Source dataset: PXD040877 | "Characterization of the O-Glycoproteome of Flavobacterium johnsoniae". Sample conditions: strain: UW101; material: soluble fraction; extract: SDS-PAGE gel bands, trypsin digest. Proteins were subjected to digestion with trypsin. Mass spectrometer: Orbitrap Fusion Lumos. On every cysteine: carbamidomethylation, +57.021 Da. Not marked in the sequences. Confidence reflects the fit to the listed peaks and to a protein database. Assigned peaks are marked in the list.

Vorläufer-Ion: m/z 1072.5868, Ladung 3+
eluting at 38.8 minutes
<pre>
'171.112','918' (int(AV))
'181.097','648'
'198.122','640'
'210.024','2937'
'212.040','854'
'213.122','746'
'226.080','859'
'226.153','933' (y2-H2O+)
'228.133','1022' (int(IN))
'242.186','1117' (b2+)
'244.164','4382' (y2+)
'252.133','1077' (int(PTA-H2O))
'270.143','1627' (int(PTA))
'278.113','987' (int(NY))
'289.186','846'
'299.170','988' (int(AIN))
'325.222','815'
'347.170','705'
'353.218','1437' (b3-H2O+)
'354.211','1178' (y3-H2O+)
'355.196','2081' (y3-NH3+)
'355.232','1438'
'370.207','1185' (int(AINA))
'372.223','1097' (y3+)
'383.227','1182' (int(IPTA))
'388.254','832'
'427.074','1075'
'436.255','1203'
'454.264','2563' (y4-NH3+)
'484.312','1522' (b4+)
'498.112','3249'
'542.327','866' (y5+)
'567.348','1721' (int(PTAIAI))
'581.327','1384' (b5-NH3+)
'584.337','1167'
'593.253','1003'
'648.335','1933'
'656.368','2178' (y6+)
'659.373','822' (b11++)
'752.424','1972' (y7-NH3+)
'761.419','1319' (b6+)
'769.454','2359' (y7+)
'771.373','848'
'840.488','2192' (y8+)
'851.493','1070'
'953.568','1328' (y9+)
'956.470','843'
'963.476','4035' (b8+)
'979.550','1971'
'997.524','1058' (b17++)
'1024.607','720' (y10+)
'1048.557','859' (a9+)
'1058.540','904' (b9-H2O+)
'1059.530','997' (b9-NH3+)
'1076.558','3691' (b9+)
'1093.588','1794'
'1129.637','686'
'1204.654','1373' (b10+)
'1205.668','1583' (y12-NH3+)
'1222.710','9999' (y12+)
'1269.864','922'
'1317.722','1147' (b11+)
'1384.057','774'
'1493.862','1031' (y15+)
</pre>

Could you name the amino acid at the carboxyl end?
It is lysine (K).

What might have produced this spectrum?
KLEINYSDIKIYNQGTIPTAIAINAVQPK
Certainty: near certain, 99%

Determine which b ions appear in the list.
b2, b4, b6, b8, b9, b10, b11 and b17.

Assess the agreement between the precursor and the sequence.
The error is -6.7 ppm relative to the theoretical m/z of 1072.5940.

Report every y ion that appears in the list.
y2, y3, y5, y6, y7, y8, y9, y10, y12 and y15.